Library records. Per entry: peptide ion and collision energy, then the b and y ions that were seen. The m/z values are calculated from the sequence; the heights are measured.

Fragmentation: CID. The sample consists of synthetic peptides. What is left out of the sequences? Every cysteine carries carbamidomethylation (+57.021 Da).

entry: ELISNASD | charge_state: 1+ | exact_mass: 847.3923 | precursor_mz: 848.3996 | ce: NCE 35
628.330:100 b_6
493.189:50 y_5
715.362:50 b_7
606.273:29 y_6
557.293:13 b_5
406.157:9 y_4
356.218:4 b_3
443.250:4 b_4
719.357:3 y_7
292.114:1 y_3
$$$$

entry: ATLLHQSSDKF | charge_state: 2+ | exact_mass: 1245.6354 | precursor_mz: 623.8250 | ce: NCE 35
848.390:100 y_7
953.469:98 b_9
541.285:64 b_10²⁺
537.783:51 y_9²⁺
536.319:40 b_5
583.272:32 y_5
664.378:28 b_6
961.474:28 y_8
711.331:27 y_6
588.306:23 y_10²⁺
751.410:22 b_7
294.181:20 y_2
481.241:19 y_8²⁺
838.442:18 b_8
424.698:14 y_7²⁺
496.240:13 y_4
477.238:12 b_9²⁺
1074.558:10 y_9
1081.564:10 b_10
286.176:9 b_3
399.260:7 b_4
409.208:5 y_3
268.663:3 b_5²⁺
419.725:3 b_8²⁺
376.208:2 b_7²⁺
356.169:1 y_6²⁺
$$$$

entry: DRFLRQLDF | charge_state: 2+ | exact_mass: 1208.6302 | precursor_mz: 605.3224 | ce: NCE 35
522.783:100 b_8²⁺
547.809:85 y_8²⁺
465.269:31 b_7²⁺
532.288:13 b_4
938.509:5 y_7
272.135:2 b_2
281.113:2 y_2
344.698:2 b_5²⁺
408.727:2 b_6²⁺
678.357:2 y_5
688.389:2 b_5
791.441:2 y_6
$$$$

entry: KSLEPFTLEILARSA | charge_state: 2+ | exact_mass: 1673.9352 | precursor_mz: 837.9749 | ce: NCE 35
1217.689:100 y_11
749.935:11 b_13²⁺
1546.848:11 y_14
759.436:10 y_7
458.261:9 b_4
630.393:9 y_6
1346.731:9 y_12
872.520:8 y_8
973.568:8 y_9
1459.816:7 y_13
517.309:6 y_5
793.451:6 b_14²⁺
404.225:5 y_4
1120.636:5 y_10
1045.556:4 b_9
1158.641:4 b_10
609.348:3 y_11²⁺
702.382:3 b_6
803.430:3 b_7
916.514:3 b_8
1271.725:3 b_11
333.188:2 y_3
1342.762:2 b_12
458.761:1 b_8²⁺
$$$$